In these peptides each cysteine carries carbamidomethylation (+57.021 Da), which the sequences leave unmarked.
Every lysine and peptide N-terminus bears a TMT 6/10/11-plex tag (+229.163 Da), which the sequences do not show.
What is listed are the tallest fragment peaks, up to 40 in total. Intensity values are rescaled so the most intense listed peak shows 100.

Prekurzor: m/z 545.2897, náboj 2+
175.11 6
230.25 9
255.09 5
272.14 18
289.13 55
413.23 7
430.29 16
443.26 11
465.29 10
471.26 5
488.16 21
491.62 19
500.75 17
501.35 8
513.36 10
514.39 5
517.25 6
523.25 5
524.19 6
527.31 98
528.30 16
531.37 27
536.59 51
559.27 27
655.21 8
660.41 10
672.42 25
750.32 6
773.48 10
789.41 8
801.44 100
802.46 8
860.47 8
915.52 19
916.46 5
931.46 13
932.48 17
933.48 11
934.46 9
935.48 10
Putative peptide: AEEIENR, 99%
Modifications: only the fixed ones
Theoretical neutral mass: 1088.5665 Da
Backbone bonds with an ion: 6 of 6
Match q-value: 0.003
From protein: Liprin-alpha-2 (Ppfia2, Q8BSS9)
Residues: 678-684
Species: Mus musculus
Precursor neutral mass: 1088.565 Da
Order not fixed by the main ion series: none
Fragment ions: y1 = 175.11, y2 = 289.13, y5 = 660.41, y6 = 789.41, b2 = 430.29, b3 = 559.27, b4 = 672.42, b5 = 801.44, b6 = 915.52, y2-NH3 = 272.14, y4-H2O = 513.36, b2-NH3 = 413.23, a5 = 773.48, y4 or a3 = 531.37, p-H2O++ = 536.59, b5 isotope = 802.46, b6 isotope = 916.46

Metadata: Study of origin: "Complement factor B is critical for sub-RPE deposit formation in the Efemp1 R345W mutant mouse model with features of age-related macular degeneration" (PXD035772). This one is from Mus musculus. Enzymatic digestion was performed using trypsin. Instrument used: Orbitrap Fusion Lumos. Fragmentation used: CID. Fragments were measured at unit resolution, so match them within 0.5 m/z.